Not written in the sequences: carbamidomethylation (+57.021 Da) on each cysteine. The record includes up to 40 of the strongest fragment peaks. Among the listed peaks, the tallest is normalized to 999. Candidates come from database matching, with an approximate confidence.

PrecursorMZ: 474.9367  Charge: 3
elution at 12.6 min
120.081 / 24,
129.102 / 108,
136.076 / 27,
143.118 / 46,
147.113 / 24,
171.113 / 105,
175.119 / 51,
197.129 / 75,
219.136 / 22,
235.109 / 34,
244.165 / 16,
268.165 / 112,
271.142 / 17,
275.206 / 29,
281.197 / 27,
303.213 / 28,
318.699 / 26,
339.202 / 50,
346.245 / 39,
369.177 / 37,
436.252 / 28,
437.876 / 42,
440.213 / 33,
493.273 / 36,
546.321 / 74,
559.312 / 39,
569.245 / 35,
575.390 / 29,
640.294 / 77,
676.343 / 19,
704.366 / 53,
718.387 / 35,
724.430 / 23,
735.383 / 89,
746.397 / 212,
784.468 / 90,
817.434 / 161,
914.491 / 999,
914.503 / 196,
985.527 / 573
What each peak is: 147.113 [y1 +K], 275.206 [y2 +K], 346.245 [y3 +A], 546.321 [y5 +AE], 746.397 [y7 +AE], 817.434 [y8 +A], 914.491 [y9 +P], 985.527 [y10 +A], 493.273 [y10++], 171.113 [b2 +VA], 339.202 [b4 +AP], 129.102 [y1-H2O], 143.118 [a2], 197.129 [PV internal], 268.165 [APV internal], 369.177 [PAAE internal], 436.252 [PVAPA internal], 440.213 [PAAEA internal]
Leading candidate: VAAPVAPAAEAEAKK - 98%
Modified residues: none
Monoisotopic mass: 1421.7878 Da
Matched intensity: 73%
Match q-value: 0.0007
Termini: one end was not made by the enzyme
Order taken from the database: V1-A2, A3-P4, A9-E10, A11-E12

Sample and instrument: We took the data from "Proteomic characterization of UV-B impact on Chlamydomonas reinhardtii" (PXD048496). Source species: Chlamydomonas reinhardtii. Experimental condition: material: cells, membrane-enriched pellet; treatment: control (UV-B blocked); time: 16 h; medium: High Salt Medium. Proteins were subjected to digestion with trypsin. The data come from Q Exactive HF.